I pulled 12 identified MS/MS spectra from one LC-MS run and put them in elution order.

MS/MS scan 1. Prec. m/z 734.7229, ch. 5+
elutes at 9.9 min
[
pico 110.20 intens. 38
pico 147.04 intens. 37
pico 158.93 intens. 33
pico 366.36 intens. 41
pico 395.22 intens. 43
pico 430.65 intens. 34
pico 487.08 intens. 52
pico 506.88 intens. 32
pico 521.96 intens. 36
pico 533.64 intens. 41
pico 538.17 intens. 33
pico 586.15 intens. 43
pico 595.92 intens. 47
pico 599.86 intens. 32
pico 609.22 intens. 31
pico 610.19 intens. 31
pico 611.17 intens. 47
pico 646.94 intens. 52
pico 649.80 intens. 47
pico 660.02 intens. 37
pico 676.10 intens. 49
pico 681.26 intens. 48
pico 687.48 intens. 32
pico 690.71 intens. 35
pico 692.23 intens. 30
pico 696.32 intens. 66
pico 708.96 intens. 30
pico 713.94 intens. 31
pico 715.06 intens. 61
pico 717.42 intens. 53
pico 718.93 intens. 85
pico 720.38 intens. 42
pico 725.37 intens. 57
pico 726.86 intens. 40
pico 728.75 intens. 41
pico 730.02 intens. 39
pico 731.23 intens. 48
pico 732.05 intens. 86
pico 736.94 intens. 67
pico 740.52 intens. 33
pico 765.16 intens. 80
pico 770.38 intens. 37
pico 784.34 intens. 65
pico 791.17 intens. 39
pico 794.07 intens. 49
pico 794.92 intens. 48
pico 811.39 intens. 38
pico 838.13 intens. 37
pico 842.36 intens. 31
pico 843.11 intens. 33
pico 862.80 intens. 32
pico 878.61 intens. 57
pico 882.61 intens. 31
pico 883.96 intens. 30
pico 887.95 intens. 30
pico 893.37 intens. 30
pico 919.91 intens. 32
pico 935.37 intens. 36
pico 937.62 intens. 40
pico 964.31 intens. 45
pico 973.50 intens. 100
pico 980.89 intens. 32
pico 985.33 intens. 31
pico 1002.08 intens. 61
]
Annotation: 1002.08: y19²⁺, 731.23: precursor-H2O⁵⁺, 110.20: imm(H), 147.04: y1, 862.80: b21²⁺, 985.33: y9
Shortlist:
- DGHSPHTGAGGSSSSGSGSGGPSSSDRHHGPPPPTMSMK (confidence 90%)

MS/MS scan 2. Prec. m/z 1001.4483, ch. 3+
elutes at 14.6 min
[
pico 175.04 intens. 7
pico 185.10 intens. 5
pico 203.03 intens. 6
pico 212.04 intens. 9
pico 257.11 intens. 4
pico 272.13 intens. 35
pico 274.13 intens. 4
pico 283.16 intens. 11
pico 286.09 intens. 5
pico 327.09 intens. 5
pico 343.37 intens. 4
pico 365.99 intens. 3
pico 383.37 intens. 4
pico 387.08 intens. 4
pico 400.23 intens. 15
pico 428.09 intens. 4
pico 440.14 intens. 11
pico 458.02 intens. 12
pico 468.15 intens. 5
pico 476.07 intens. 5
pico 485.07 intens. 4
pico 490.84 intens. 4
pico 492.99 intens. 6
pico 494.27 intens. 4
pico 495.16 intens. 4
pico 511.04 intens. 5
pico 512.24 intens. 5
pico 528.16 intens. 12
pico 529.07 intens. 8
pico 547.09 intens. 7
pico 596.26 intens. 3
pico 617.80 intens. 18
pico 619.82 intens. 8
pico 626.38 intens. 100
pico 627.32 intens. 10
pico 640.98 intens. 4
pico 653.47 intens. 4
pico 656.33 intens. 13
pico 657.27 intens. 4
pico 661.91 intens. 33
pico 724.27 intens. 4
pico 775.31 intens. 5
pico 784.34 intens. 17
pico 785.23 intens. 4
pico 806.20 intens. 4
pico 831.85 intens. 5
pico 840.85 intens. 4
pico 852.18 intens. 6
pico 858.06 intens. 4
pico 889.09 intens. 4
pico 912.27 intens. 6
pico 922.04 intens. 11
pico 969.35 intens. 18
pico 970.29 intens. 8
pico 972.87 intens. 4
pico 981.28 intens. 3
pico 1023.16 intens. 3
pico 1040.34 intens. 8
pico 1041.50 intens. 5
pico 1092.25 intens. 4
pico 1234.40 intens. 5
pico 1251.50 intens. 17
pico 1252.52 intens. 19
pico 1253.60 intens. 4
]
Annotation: 626.38: y11²⁺ or b13²⁺, 272.13: y2, 661.91: y12²⁺, 969.35: y8, 1251.50: y11 or b13, 784.34: y6, 400.23: y3, 656.33: y5, 458.02: b5-H2O, 528.16: y4, 970.29: y8 13C, 1040.34: y9, 547.09: b6, 912.27: y7, 203.03: b2, 286.09: b3-H2O, 476.07: b5, 1041.50: y9 13C, 785.23: y6 13C, 657.27: y5 13C, 387.08: b4-H2O, 806.20: b9, 840.85: b17²⁺
Shortlist:
- TTTTAAGSDTDDNSDNIAPNAGQQQQQPR (confidence 99%)

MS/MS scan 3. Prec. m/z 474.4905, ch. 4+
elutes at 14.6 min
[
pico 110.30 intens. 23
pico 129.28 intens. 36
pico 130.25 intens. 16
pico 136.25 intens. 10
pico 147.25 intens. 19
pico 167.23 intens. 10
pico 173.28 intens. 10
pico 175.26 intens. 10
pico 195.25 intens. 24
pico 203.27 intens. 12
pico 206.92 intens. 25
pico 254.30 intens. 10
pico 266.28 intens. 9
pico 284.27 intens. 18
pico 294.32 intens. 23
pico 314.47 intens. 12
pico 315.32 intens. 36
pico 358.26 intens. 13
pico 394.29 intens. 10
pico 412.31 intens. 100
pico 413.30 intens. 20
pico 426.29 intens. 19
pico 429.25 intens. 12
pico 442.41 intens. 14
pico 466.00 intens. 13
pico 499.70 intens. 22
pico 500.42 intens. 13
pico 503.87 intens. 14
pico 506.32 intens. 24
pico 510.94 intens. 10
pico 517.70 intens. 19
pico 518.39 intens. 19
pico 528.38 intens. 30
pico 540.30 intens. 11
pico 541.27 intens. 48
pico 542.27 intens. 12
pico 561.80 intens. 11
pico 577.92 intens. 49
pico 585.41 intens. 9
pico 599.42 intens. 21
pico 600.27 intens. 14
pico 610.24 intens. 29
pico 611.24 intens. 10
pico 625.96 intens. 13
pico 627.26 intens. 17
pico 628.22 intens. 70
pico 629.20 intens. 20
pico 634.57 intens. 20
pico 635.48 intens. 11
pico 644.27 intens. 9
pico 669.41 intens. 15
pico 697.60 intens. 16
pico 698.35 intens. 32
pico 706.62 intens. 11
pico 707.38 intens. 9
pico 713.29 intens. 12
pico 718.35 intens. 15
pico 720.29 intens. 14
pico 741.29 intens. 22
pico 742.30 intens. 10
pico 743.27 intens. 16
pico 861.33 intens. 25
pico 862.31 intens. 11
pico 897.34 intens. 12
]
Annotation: 412.31: y4, 628.22: b6, 577.92: y12²⁺, 541.27: b5, 129.28: a1 or y1-H2O, 315.32: y3, 698.35: y8, 528.38: y11²⁺, 610.24: b6-H2O or y7-NH3, 741.29: b7, 499.70: y10²⁺, 599.42: b11²⁺, 634.57: y13²⁺, 629.20: b6 13C, 413.30: y4 13C, 517.70: b10²⁺, 426.29: b4, 147.25: y1, 627.26: y7, 897.34: b9, 542.27: b5 13C, 540.30: y6, 136.25: imm(Y), 254.30: b2
Shortlist:
- RPGDDSLVGHYASGAPPAK (confidence 99%)

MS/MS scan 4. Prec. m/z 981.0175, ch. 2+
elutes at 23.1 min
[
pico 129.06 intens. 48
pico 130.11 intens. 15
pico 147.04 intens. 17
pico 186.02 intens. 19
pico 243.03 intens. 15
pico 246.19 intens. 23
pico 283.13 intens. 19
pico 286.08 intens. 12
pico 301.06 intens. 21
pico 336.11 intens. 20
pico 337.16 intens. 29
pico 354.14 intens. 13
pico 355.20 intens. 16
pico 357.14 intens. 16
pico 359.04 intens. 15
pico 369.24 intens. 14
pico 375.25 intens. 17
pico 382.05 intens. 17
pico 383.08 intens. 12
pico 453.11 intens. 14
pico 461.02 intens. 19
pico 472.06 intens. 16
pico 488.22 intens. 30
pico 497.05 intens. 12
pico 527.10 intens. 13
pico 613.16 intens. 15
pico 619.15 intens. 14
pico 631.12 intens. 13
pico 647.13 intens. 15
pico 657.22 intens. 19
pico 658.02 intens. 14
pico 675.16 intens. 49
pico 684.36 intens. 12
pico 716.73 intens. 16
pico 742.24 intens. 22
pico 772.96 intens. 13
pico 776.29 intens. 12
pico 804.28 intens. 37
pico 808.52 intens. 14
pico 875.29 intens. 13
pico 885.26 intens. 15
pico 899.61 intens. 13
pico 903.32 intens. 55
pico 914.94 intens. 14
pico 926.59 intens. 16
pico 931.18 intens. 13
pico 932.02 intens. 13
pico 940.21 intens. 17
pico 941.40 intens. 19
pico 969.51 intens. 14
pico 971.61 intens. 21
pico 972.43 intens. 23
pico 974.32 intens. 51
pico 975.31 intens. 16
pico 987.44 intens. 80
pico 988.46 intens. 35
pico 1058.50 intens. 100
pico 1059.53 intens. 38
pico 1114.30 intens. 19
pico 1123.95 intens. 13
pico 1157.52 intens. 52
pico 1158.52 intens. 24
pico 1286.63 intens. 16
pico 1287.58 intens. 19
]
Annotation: 1058.50: y10, 987.44: y9, 903.32: b8, 1157.52: y11, 974.32: b9, 675.16: b6, 129.06: y1-H2O, 1059.53: y10 13C, 804.28: b7, 988.46: y9 13C, 488.22: y4, 1158.52: y11 13C, 246.19: y2, 301.06: b3, 461.02: b4, 186.02: b2, 283.13: b3-H2O, 657.22: b6-H2O, 147.04: y1, 375.25: y3, 357.14: y3-H2O, 1286.63: y12, 975.31: b9 13C, 885.26: b8-H2O, 647.13: a6, 969.51: y9-H2O, 875.29: a8, 776.29: a7, 684.36: y6-H2O
Shortlist:
- GKDC[Carbamidomethyl]TIEVAPTSTILEVK (confidence 99%)

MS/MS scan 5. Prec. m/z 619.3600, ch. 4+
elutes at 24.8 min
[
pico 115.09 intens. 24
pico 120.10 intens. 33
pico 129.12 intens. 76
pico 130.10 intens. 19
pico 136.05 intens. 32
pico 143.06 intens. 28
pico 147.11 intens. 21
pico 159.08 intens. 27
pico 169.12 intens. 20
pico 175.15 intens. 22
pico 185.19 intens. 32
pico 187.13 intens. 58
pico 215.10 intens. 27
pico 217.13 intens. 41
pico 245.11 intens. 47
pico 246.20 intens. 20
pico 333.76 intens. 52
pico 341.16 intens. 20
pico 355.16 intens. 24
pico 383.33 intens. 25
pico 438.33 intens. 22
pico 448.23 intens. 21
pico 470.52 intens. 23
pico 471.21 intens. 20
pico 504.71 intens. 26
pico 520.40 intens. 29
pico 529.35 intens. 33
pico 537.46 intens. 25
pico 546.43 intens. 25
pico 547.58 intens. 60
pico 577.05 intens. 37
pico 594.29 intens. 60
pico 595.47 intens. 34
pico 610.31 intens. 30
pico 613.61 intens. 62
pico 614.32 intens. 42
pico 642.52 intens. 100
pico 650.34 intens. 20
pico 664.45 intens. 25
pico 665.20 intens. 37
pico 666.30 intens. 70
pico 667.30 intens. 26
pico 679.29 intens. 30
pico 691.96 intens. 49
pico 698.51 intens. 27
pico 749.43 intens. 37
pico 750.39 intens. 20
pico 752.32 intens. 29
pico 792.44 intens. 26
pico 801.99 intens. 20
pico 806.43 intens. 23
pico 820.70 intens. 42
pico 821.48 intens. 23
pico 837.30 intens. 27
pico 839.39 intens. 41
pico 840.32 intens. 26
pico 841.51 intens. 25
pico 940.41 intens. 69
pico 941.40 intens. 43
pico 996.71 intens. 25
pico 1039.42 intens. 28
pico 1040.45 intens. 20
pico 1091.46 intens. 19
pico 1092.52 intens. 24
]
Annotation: 642.52: y12²⁺, 940.41: y9, 594.29: y5, 691.96: y13²⁺, 941.40: y9 13C, 839.39: y8, 665.20: y6, 749.43: y14²⁺, 679.29: b7, 752.32: y7, 520.40: y10²⁺, 143.06: b2, 1039.42: y10, 792.44: b8, 840.32: y8 13C, 996.71: y19²⁺, 355.16: b4, 1092.52: b11, 115.09: a2, 806.43: y15²⁺, 147.11: y1, 1040.45: y10 13C, 801.99: y23³⁺, 341.16: y3
Shortlist:
- AAIVKPVIANDVMLVTSSAPRPPK (confidence 99%)

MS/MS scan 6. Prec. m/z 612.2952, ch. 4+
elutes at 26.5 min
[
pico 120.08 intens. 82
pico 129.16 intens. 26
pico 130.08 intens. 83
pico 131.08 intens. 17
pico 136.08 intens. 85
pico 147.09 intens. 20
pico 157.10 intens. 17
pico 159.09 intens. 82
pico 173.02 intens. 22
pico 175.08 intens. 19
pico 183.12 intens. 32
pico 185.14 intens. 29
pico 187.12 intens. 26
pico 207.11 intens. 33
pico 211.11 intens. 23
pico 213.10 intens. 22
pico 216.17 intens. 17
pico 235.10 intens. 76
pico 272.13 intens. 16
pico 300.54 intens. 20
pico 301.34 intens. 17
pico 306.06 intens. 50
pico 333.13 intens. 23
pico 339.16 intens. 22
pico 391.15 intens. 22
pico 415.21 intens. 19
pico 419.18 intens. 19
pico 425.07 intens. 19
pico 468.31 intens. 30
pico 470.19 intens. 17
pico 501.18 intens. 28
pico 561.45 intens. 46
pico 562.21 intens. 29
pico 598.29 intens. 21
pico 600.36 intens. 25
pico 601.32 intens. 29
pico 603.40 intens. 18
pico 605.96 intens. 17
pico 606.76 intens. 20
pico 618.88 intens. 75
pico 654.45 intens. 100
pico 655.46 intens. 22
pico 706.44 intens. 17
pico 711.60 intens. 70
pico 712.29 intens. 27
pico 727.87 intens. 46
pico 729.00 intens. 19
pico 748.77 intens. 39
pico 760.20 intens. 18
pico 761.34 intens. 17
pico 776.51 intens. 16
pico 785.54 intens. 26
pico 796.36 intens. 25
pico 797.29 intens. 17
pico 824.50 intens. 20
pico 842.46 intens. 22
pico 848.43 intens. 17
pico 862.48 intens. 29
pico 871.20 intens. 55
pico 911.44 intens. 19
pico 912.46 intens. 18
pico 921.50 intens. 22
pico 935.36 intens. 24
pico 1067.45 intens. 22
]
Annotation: 654.45: y11²⁺, 136.08: imm(Y), 120.08: imm(F), 159.09: imm(W), 235.10: b2, 618.88: y10²⁺, 711.60: y6, 871.20: y15²⁺, 306.06: b3, 561.45: b10-H2O²⁺ or y9²⁺, 727.87: y12²⁺, 207.11: a2, 468.31: y8²⁺, 129.16: y1-H2O, 935.36: y8, 333.13: y3, 921.50: y16²⁺, 842.46: y14²⁺, 598.29: y5, 147.09: y1, 419.18: b4, 848.43: y7, 706.44: b6, 470.19: y4, 605.96: b11²⁺
Shortlist:
- YAAIWTGDNFADWSHLQHSVK (confidence 99%)

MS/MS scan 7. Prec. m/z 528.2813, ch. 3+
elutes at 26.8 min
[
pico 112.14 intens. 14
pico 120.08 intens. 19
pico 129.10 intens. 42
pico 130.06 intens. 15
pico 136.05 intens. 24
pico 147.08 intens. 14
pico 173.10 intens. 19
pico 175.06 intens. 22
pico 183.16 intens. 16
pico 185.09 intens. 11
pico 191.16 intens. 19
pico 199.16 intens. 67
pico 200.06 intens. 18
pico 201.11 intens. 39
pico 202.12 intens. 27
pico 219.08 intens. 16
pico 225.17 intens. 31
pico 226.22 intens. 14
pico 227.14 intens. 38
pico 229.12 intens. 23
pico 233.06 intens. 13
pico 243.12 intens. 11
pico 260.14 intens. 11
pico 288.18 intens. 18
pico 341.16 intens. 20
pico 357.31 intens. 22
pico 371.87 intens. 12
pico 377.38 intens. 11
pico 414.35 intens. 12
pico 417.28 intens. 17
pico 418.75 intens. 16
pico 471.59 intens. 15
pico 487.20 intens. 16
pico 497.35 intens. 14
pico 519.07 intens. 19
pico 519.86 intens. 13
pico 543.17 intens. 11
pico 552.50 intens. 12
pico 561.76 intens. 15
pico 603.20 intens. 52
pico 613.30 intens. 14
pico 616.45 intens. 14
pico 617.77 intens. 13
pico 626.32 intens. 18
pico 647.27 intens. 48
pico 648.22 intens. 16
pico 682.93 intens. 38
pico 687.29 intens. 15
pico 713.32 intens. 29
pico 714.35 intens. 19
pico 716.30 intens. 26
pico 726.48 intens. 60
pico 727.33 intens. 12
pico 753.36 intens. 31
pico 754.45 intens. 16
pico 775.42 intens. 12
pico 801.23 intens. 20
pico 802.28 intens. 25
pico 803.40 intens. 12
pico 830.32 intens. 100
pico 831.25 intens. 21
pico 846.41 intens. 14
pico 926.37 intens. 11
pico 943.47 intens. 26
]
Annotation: 726.48: y12²⁺, 647.27: y5, 201.11: b2-H2O, 682.93: y11²⁺, 136.05: imm(Y), 175.06: y1, 120.08: imm(F), 191.16: a2, 626.32: y10²⁺, 648.22: y5 13C, 219.08: b2, 561.76: y9²⁺, 846.41: y7, 497.35: y8²⁺, 775.42: y6
Shortlist:
- MSLEEFAKPLVYR (confidence 99%)

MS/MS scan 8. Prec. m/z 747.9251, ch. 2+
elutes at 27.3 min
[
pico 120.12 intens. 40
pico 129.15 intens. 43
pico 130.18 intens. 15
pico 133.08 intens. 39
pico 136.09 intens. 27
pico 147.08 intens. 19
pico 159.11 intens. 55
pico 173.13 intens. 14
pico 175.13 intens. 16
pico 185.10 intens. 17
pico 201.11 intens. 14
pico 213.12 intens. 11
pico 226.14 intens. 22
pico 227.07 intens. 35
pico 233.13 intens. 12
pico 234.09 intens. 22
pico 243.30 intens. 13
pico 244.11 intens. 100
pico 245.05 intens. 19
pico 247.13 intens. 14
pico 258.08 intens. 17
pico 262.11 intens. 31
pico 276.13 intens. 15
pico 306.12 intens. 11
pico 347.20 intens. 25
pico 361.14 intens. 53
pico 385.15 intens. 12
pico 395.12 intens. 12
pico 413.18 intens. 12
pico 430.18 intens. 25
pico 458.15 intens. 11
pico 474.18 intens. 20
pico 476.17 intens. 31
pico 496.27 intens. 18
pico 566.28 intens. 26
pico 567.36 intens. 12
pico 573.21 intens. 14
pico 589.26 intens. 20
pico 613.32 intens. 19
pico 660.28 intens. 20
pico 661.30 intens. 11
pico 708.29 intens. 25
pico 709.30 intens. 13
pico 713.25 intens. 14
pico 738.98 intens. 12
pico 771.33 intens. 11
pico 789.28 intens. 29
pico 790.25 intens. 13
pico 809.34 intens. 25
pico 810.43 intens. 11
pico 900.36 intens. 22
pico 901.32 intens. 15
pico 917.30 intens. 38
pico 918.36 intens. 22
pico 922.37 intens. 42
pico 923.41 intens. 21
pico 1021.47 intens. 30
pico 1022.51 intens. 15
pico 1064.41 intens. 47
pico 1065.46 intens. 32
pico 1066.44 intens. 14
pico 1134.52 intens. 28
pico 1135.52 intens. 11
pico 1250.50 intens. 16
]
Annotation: 244.11: b2-H2O, 361.14: b3, 922.37: y8, 120.12: imm(F), 262.11: b2, 1021.47: y9, 1134.52: y10, 708.29: y6, 809.34: y7, 234.09: a2, 923.41: y8 13C, 474.18: b4, 496.27: y4, 175.13: y1, 1022.51: y9 13C, 573.21: b5, 709.30: y6 13C, 738.98: precursor-H2O²⁺, 1135.52: y10 13C, 810.43: y7 13C
Shortlist:
- NFVLVLTPDALHR (confidence 99%)

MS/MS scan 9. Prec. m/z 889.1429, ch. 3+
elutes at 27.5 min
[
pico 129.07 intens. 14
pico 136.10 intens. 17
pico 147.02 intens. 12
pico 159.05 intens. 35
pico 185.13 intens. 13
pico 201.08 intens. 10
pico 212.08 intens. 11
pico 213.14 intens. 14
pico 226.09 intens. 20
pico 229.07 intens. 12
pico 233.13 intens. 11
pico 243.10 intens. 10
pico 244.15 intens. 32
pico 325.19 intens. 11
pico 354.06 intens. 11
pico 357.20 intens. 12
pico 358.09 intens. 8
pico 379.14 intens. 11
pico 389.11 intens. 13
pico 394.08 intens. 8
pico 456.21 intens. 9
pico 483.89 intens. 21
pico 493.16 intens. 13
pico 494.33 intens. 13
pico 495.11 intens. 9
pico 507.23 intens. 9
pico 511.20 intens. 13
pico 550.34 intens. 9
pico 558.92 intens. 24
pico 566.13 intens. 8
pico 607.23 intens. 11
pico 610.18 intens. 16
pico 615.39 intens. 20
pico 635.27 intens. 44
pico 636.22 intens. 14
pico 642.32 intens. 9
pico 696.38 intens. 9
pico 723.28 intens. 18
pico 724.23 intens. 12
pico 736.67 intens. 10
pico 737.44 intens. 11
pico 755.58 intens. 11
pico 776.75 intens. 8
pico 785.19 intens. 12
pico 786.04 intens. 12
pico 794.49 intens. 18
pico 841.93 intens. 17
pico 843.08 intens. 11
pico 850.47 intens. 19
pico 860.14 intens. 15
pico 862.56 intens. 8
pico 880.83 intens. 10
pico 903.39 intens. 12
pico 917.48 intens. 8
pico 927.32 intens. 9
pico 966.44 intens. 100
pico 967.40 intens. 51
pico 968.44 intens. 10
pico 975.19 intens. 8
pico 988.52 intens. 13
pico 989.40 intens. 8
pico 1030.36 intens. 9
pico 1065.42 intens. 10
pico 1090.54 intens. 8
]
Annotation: 966.44: y9, 967.40: y9 13C, 635.27: b5, 244.15: y2, 558.92: b9²⁺, 483.89: y9²⁺, 615.39: b10²⁺, 226.09: y2-H2O, 850.47: b14²⁺, 129.07: y1-H2O, 636.22: b5 13C, 988.52: b8, 147.02: y1, 903.39: y16²⁺, 357.20: y3, 755.58: y7, 379.14: b3, 642.32: y6, 456.21: y4, 507.23: b4, 989.40: b8 13C
Shortlist:
- LQHQQPQQQLENNIPNLADVLPK (confidence 99%)

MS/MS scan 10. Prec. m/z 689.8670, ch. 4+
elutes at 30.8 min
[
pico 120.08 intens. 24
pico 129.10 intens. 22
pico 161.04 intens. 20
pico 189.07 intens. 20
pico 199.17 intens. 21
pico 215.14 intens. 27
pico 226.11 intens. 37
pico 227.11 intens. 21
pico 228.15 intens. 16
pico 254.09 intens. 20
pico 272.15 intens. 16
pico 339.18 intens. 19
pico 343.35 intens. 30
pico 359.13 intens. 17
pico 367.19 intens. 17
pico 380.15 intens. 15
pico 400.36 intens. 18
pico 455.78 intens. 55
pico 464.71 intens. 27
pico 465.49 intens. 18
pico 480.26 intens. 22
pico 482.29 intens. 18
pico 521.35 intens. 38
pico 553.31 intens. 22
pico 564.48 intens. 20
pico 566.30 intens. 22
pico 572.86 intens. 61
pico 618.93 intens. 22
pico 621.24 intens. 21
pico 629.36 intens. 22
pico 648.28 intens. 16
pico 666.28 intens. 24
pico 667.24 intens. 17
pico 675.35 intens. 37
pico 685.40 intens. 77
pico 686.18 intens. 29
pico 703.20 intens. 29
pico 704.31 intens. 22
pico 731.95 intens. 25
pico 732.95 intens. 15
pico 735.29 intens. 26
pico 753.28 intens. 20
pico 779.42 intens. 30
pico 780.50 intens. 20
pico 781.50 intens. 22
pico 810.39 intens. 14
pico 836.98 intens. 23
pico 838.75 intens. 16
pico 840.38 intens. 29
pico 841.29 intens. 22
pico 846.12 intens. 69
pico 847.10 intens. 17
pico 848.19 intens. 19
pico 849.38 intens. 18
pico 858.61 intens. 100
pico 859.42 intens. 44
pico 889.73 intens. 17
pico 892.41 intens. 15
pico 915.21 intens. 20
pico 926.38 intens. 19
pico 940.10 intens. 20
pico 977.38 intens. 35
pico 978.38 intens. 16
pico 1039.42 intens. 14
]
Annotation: 858.61: y16²⁺, 846.12: b15-H2O²⁺, 572.86: y16³⁺, 521.35: b8²⁺ or y14³⁺, 675.35: y12²⁺, 977.38: y8, 840.38: y7, 703.20: b5, 215.14: a2, 464.71: b7²⁺, 735.29: y6-H2O, 731.95: y13²⁺, 120.08: imm(F), 566.30: b4, 781.50: y14²⁺, 618.93: y11²⁺, 753.28: y6, 915.21: y17²⁺, 978.38: y8 13C, 380.15: b3, 810.39: y15²⁺
Shortlist:
- ELHWHPQLPGVLLSTAHSGFNIFR (confidence 99%)

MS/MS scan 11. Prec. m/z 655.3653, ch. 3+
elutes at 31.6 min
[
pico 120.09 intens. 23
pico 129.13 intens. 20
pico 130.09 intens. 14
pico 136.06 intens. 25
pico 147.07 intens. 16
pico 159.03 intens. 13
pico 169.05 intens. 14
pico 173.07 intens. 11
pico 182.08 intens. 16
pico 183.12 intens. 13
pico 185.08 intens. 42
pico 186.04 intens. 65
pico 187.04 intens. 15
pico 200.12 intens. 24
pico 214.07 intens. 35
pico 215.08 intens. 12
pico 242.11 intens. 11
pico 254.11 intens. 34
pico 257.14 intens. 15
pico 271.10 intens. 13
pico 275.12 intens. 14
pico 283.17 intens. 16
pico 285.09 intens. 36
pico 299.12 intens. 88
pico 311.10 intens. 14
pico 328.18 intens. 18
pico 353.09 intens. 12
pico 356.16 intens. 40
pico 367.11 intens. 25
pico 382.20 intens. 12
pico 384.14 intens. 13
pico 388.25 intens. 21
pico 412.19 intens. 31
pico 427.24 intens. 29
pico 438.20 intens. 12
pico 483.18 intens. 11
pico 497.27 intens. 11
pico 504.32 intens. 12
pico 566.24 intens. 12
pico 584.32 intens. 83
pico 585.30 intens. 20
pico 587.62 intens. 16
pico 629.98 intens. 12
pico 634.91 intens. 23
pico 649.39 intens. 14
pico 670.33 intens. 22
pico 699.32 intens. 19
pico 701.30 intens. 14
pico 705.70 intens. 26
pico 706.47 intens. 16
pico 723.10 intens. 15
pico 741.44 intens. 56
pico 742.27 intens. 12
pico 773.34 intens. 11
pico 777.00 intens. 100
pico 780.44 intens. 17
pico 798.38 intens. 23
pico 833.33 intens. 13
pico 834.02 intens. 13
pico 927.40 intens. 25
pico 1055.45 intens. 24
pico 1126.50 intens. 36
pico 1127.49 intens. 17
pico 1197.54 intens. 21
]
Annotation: 777.00: y16²⁺, 299.12: b3, 584.32: y5, 741.44: y15²⁺, 185.08: b2, 1126.50: y10, 412.19: b4, 705.70: y14²⁺, 927.40: y8, 1055.45: y9, 798.38: y7, 634.91: y12²⁺, 670.33: y13²⁺, 388.25: y3, 1197.54: y11, 585.30: y5 13C, 699.32: y6, 1127.49: y10 13C, 147.07: y1, 257.14: y2-H2O, 275.12: y2, 649.39: precursor-H2O³⁺, 384.14: a4 or b9²⁺, 833.33: y17²⁺, 271.10: a3, 566.24: y5-H2O, 483.18: b5
Shortlist:
- [Acetyl]-AANIAAAAAAAQEVDPVLKK (confidence 99%)

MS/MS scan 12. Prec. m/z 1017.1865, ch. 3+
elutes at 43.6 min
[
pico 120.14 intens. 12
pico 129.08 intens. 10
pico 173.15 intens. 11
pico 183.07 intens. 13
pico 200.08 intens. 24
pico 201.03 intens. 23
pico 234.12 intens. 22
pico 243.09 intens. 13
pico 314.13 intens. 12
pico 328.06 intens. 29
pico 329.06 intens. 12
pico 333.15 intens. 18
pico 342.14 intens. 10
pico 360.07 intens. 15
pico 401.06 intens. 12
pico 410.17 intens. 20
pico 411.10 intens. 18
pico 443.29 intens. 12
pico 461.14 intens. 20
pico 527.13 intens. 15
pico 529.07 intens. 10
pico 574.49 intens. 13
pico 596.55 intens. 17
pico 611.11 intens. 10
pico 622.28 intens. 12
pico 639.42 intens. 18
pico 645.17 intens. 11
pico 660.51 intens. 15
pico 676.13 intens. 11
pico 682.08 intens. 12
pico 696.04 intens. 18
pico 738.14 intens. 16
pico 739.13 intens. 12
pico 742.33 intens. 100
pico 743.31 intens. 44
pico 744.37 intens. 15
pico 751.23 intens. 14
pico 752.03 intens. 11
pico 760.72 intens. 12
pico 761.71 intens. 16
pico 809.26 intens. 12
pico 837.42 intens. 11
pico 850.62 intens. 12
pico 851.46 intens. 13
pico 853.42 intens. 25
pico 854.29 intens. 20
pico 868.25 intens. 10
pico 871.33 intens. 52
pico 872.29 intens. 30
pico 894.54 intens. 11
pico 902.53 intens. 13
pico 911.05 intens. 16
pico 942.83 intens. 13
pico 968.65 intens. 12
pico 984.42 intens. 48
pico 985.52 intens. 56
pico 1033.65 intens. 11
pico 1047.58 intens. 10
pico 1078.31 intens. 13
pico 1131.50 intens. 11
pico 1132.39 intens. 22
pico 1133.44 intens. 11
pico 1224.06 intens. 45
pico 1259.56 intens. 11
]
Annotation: 742.33: y7, 871.33: y8, 984.42: y9, 743.31: y7 13C, 872.29: y8 13C, 853.42: y8-H2O, 200.08: b2, 234.12: y2, 461.14: y4, 333.15: y3, 738.14: b7, 527.13: b5, 751.23: b14-H2O²⁺, 809.26: b8, 1259.56: y11, 1033.65: b19²⁺, 1131.50: y10, 645.17: y6
Shortlist:
- AQPDDPNAQLNLIEAAEQFIEPALQVSK (confidence 99%)

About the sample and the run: Species listed for the study: Drosophila melanogaster and Homo sapiens. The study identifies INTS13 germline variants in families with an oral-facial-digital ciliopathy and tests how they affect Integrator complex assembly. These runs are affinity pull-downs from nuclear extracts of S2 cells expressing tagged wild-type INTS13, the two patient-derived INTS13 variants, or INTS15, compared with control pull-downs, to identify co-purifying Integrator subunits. Sample conditions: strain: S2. Digestion protease: trypsin. Mass spectrometer used: Orbitrap Fusion. Expect fragment mass errors of up to 0.5 m/z.